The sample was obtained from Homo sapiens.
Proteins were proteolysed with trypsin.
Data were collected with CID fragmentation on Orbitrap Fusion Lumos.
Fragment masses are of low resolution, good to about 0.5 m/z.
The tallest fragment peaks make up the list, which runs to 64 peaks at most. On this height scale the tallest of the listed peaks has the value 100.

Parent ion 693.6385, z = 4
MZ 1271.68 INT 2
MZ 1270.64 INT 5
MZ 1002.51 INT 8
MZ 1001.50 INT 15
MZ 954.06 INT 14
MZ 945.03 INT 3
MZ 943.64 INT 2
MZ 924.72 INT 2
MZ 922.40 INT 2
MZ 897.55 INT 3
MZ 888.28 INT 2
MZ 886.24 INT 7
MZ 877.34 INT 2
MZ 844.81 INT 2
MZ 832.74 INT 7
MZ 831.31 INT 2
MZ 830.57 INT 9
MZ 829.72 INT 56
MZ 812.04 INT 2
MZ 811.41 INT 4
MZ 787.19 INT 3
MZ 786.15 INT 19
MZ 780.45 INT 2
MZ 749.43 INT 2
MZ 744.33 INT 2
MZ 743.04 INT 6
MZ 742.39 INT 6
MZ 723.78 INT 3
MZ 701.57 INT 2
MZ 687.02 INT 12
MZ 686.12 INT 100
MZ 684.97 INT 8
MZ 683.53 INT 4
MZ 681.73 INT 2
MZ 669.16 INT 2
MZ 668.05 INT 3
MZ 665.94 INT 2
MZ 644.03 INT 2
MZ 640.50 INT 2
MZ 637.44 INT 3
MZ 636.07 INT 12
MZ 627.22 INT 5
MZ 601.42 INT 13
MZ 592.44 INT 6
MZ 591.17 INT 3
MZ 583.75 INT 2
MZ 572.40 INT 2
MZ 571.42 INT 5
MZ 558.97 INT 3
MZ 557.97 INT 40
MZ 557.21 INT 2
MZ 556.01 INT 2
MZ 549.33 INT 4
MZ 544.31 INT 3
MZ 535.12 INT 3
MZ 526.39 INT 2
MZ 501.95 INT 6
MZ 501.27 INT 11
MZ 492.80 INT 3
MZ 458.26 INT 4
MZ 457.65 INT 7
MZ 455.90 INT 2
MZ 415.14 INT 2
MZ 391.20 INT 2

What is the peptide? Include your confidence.
[+229.1629]-LDLSNNDISSLPYSLGNLHLK[+229.1629] (99%)

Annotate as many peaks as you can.
y6(2+)	455.90
b2	458.26
b7(2+)	501.27
b8(2+)	557.97
b3	571.42
b3 M+1	572.40
b9(2+)	601.42
b10-H2O(2+)	636.07
y9(2+)	637.44
y10(2+)	686.12
b11(2+)	701.57
y11(2+)	742.39
y12(2+)	786.15
y13(2+)	829.72
b7	1001.50
b7 M+1	1002.51
b10-H2O	1270.64
b10-H2O M+1	1271.68

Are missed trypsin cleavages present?
No.

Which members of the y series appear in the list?
y6, y9, y10, y11, y12 and y13.

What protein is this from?
Leucine-rich repeat-containing protein 40 (LRRC40, Q9H9A6), residues 317 to 337.